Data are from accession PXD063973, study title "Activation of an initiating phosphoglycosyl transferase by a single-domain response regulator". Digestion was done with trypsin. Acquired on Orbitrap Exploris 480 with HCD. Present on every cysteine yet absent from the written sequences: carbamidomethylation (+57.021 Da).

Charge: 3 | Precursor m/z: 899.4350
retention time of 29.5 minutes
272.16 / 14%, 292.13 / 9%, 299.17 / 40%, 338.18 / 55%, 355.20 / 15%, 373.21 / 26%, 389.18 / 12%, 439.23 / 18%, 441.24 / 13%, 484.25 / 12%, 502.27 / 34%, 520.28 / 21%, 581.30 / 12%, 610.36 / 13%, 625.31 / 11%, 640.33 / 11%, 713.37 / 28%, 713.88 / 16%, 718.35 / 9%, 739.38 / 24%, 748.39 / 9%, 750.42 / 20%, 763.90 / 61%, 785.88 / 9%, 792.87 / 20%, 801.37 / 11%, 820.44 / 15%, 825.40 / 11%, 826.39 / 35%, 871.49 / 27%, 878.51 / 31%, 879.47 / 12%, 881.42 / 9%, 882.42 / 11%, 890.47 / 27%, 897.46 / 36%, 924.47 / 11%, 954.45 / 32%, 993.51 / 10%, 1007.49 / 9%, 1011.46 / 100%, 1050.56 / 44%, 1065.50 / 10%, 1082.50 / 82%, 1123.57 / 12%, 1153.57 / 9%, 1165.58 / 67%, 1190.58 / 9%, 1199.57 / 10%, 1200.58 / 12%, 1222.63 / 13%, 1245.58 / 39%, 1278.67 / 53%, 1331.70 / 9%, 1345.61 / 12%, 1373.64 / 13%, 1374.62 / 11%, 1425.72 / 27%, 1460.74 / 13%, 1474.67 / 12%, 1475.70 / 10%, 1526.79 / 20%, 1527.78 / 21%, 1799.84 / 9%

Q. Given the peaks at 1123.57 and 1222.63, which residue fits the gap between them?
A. The distance between the peaks is 99.06, which fits the residue mass of valine (V), 99.07.

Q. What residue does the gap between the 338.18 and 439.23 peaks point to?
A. The residue matching the gap of 101.05 is threonine (T), residue mass 101.05.

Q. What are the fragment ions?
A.
- 338.18: y2 +YR
- 439.23: y3 +T
- 625.31: y4 +W
- 826.39: y6 +SN
- 954.45: y8 +GA
- 1011.46: y9 +G
- 1082.50: y10 +A
- 1245.58: y11 +Y
- 1373.64: y12 +Q
- 1474.67: y13 +T
- 1799.84: y16 +PEV
- 1199.57: y22 2+
- 299.17: b3 +AQV
- 610.36: b6 +PTL
- 897.46: b9 +EGT
- 1123.57: b11 +PE
- 1222.63: b12 +V
- 1190.58: y22-H2O 2+
- 292.13: internal-YAG
- 441.24: internal-PTLE

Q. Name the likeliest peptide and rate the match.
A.
1) AQVPTLEGTPEVTQYAGGASNWTYR	0.99
Looks chimeric with: SAITFIDGDKGILEYR/2 at m/z 899.47, with b3 272.16, b4 373.21, b5 520.28, b7 748.39, y6 750.42, y7 878.51, y9 1050.56, y10 1165.58, y11 1278.67, y13 1526.79